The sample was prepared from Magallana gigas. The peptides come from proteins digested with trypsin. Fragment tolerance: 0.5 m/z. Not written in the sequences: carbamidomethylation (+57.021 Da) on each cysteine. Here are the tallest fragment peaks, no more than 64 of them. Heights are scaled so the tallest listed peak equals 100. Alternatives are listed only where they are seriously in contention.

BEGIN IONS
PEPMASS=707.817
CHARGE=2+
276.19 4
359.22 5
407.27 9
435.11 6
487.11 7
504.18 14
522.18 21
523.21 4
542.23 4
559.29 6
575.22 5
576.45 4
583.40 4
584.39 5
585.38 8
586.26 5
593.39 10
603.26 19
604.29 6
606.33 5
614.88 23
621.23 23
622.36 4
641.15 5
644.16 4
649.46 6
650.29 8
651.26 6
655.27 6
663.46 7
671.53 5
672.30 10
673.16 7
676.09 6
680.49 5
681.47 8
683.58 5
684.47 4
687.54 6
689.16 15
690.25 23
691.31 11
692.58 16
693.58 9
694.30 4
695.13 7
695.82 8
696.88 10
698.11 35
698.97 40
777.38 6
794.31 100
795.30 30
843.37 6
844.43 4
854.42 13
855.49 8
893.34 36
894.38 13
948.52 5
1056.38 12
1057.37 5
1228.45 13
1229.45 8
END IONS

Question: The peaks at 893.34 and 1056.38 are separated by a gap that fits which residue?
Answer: A difference of 163.04 is observed; it matches tyrosine (Y), residue mass 163.06.

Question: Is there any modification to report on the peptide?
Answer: No, there is none to report.

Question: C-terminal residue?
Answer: It is arginine (R).

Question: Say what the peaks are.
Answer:
276.19  y2
407.27  y3
650.29  y5
794.31  y7
893.34  y8
1056.38  y9
1228.45  y11
614.88  y11^2
359.22  b4
621.23  b6
689.16  y6-H2O
603.26  b6-H2O
504.18  b5-H2O or y4-H2O
522.18  b5 or y4
690.25  b7-H2O or y6-NH3
698.97  parent-H2O^2
604.29  b6-H2O isotope
622.36  b6 isotope
795.30  y7 isotope
894.38  y8 isotope
1057.37  y9 isotope
1229.45  y11 isotope

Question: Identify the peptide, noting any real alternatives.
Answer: SVGDYVSGQDMTR [99%]

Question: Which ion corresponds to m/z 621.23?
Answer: The identity of the m/z 621.23 peak is b6: the first 6 residues (SVGDYV), charge 1+.

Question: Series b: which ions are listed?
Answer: b4 and b6.